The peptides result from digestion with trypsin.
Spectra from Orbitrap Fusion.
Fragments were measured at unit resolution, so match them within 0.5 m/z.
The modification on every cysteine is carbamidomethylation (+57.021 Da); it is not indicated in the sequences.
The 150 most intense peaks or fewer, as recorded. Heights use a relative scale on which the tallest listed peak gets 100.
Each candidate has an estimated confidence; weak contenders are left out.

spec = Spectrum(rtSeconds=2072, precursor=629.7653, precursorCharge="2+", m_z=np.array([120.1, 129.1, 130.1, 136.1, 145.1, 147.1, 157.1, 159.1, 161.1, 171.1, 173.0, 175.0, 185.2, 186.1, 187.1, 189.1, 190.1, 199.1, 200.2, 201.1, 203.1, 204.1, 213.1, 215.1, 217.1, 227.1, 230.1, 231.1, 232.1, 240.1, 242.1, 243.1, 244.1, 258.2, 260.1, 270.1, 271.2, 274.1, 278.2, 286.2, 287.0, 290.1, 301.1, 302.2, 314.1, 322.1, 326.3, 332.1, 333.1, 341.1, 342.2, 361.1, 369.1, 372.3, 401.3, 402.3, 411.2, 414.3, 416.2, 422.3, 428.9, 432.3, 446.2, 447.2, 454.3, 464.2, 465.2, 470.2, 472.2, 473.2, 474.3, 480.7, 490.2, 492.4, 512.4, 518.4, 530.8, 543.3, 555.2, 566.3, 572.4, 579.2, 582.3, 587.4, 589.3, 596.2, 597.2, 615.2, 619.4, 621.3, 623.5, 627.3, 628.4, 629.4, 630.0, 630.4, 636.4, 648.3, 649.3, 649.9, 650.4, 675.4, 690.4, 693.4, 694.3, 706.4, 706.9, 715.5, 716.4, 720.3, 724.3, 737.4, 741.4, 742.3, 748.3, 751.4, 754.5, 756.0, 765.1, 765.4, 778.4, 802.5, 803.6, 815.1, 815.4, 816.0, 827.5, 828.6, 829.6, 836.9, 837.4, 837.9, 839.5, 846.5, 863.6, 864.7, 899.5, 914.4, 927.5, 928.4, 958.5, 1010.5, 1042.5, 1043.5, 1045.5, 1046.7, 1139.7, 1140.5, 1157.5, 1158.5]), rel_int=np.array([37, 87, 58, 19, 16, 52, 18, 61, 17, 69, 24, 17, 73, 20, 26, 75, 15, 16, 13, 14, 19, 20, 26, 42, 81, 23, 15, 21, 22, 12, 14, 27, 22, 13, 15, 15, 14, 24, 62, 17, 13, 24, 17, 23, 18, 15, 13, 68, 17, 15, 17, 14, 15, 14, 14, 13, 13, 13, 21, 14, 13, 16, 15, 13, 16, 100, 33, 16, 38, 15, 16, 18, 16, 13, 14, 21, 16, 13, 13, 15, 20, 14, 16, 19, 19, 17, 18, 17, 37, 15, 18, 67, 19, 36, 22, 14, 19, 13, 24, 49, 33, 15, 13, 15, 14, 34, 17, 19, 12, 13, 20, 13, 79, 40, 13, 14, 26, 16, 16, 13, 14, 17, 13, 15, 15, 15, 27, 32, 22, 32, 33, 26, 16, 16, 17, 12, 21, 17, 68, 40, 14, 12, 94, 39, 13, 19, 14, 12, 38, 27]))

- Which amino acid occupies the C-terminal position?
  Lysine (K)

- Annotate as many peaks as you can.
  147.1 → y1
278.2 → y2
464.2 → y3
627.3 → y4
741.4 → y5
927.5 → y6
1042.5 → y7
1157.5 → y8
217.1 → b2
332.1 → b3
129.1 → y1-H2O
260.1 → y2-H2O
446.2 → y3-H2O
199.1 → b2-H2O
615.2 → b5-NH3
189.1 → a2
314.1 → b3-H2O or y4++
136.1 → imm Y
159.1 → imm W
465.2 → y3 iso1
628.4 → y4 iso1
742.3 → y5 iso1
928.4 → y6 iso1
1043.5 → y7 iso1
1158.5 → y8 iso1

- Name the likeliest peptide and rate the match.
  TDDWNYWMK
Match confidence: confident, 99%

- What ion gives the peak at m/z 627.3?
  At m/z 627.3: y4, corresponding to the last 4 residues (YWMK), charge 1+.

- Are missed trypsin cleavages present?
  No.